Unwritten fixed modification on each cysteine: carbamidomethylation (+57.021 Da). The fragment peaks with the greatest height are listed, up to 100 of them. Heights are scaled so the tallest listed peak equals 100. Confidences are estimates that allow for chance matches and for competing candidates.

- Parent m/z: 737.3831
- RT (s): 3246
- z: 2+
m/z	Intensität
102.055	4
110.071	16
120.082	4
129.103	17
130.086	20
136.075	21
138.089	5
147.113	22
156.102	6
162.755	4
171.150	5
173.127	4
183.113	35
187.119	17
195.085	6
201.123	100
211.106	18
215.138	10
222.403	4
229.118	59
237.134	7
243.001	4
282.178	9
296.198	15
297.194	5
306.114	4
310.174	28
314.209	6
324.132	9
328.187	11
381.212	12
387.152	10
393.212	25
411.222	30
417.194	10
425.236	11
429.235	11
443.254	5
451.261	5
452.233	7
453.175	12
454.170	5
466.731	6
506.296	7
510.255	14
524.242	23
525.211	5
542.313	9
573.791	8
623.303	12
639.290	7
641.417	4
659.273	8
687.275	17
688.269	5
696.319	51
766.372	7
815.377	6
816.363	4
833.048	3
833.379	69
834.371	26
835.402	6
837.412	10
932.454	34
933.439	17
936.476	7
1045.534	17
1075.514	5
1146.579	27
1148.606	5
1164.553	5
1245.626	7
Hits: {"EVVTLVHGEEAYK": 0.99}
Modified residues: none
Elemental formula: C66H104N16O22
Calculated monoisotopic mass: 1472.7511 Da
Mass error: +0.4 ppm
Protein's organism: Streptococcus pneumoniae
Measured neutral mass: 1472.752 Da
Assigned peaks: 201.12 [a2], 833.38 [y7], 229.12 [b2], 696.32 [y6], 932.45 [y8], 411.22 [b4-H2O], 310.17 [y2], 1146.58 [y10], 147.11 [y1], 136.08 [imm. Y], 130.09 [y1-NH3], 211.11 [b2-H2O], 1045.53 [y9], 129.10 [y1-H2O], 110.07 [imm. H], 296.20 [internal-VTL-H2O], 510.26 [y4], 381.21 [y3], 453.18 [internal-HGEE], 429.24 [b4], 328.19 [b3], 215.14 [internal-TL], 417.19 [y7^2], 387.15 [internal-GEEA], 542.31 [b5], 324.13 [internal-HGE], 573.79 [y10^2], 639.29 [y5], 237.13 [internal-VH], 466.73 [y8^2], 314.21 [internal-VTL], 815.38 [y7-H2O], 816.36 [y7-NH3], 102.06 [a1]

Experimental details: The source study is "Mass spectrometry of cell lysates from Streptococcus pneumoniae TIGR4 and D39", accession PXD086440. Species listed for the study: Streptococcus pneumoniae TIGR4 and Streptococcus pneumoniae D39. Filtered lysates separated on Superdex 75 SEC; fractions 4-5 concentrated (10 kDa cutoff), run on 12% SDS-PAGE, Coomassie-stained bands excised and trypsin-digested; LC-MS/MS on Q Exactive HF. Proteins were cut into peptides with trypsin. Instrument = Q Exactive HF.